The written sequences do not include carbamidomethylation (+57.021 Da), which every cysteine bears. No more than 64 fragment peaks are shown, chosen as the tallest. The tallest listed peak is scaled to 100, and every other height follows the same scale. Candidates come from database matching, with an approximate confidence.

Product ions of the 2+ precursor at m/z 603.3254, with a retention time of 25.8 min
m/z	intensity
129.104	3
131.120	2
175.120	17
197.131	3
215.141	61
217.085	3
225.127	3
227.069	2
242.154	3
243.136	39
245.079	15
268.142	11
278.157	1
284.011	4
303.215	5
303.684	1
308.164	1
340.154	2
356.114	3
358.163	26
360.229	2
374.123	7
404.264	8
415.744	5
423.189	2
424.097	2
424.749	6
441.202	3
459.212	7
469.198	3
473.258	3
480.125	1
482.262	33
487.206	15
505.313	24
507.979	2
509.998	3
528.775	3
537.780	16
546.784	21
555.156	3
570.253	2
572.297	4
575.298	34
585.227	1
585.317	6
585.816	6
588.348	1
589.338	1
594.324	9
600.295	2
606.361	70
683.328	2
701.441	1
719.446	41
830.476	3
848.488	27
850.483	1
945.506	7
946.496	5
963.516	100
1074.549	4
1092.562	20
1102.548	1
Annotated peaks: 175.120 y_1 +R, 303.215 y_2 +K, 404.264 y_3 +T, 505.313 y_4 +T, 606.361 y_5 +T, 303.684 y_5++, 719.446 y_6 +L, 360.229 y_6++, 848.488 y_7 +E, 424.749 y_7++, 963.516 y_8 +D, 482.262 y_8++, 1092.562 y_9 +Q[Deamidated], 546.784 y_9++, 243.136 b_2 +LQ[Deamidated], 358.163 b_3 +D, 487.206 b_4 +E, 600.295 b_5 +L, 588.348 y_5-H2O, 589.338 y_5-NH3, 701.441 y_6-H2O, 830.476 y_7-H2O, 415.744 y_7-H2O++, 945.506 y_8-H2O, 946.496 y_8-NH3, 473.258 y_8-H2O++, 1074.549 y_9-H2O, 537.780 y_9-H2O++, 225.127 b_2-H2O, 340.154 b_3-H2O, 469.198 b_4-H2O, 683.328 b_6-H2O, 215.141 a_2, 459.212 a_4, 572.297 a_5, 594.324 precursor-H2O++, 217.085 internal-Q[Deamidated]D-CO, 245.079 internal-Q[Deamidated]D, 356.114 internal-Q[Deamidated]DE-H2O, 374.123 internal-Q[Deamidated]DE
Rank 1: LQ[Deamidated]DELTTTKR, probability 0.99
Mods: deamidation on Q2
Molecular formula: C50H88N14O20
Matched intensity: 86%
Bond coverage: 9 of 9
Source protein: Protein phosphatase 1 regulatory subunit 21 (PPP1R21, Q6ZMI0)
Location: 727-736
Species: Homo sapiens

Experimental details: This one is from Homo sapiens. Cleaved with trypsin. The spectra were recorded with HCD fragmentation.